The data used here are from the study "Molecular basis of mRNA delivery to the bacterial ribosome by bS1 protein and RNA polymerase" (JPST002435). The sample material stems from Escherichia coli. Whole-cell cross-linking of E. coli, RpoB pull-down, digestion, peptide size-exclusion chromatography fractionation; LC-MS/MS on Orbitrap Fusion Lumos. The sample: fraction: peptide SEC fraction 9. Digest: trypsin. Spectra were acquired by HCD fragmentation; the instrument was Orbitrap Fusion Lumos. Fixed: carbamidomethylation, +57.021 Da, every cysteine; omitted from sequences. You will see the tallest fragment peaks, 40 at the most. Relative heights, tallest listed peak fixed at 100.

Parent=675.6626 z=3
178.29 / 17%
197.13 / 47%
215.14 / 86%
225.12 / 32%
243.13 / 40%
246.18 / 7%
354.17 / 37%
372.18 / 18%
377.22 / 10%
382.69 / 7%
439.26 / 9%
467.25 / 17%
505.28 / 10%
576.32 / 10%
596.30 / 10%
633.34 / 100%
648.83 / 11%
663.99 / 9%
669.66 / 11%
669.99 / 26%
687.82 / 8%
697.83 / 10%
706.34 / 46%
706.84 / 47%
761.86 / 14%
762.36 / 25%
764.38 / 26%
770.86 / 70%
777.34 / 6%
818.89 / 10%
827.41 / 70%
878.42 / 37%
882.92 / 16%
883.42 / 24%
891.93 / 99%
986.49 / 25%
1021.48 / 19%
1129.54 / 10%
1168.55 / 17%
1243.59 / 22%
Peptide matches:
1) EIELEDKFE[+14.0157]NMGAQMVK 90%
Molecular formula: C87H141N21O30S2 | Calculated monoisotopic mass: 2023.9595 Da | Bond coverage: 14 of 16 | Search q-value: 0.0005 | Protein match: Chaperonin GroEL (groEL, P0A6F7) | Species: Escherichia coli | Measured neutral mass: 2023.966 Da
Peaks accounted for:
178.29 / 17% [?]
197.13 / 47% [?]
215.14 / 86% [a2]
225.12 / 32% [b2-H2O]
243.13 / 40% [b2]
246.18 / 7% [y2]
354.17 / 37% [b3-H2O]
372.18 / 18% [b3]
377.22 / 10% [y3]
382.69 / 7% [y7^2]
439.26 / 9% [?]
467.25 / 17% [b4-H2O]
505.28 / 10% [y4]
576.32 / 10% [y5]
596.30 / 10% [b5-H2O]
633.34 / 100% [y6]
648.83 / 11% [y11^2]
663.99 / 9% [?]
669.66 / 11% [p-H2O^3]
669.99 / 26% [p-NH3^3]
687.82 / 8% [b11-H2O^2]
697.83 / 10% [y12-NH3^2]
706.34 / 46% [y12^2]
706.84 / 47% [y12^2 isotope]
761.86 / 14% [y13-H2O^2]
762.36 / 25% [y13-NH3^2]
764.38 / 26% [y7]
770.86 / 70% [y13^2]
777.34 / 6% [?]
818.89 / 10% [y14-NH3^2]
827.41 / 70% [y14^2]
878.42 / 37% [y8]
882.92 / 16% [y15-H2O^2]
883.42 / 24% [y15-NH3^2]
891.93 / 99% [y15^2]
986.49 / 25% [b8-H2O]
1021.48 / 19% [y9]
1129.54 / 10% [b9-H2O]
1168.55 / 17% [y10]
1243.59 / 22% [b10-H2O]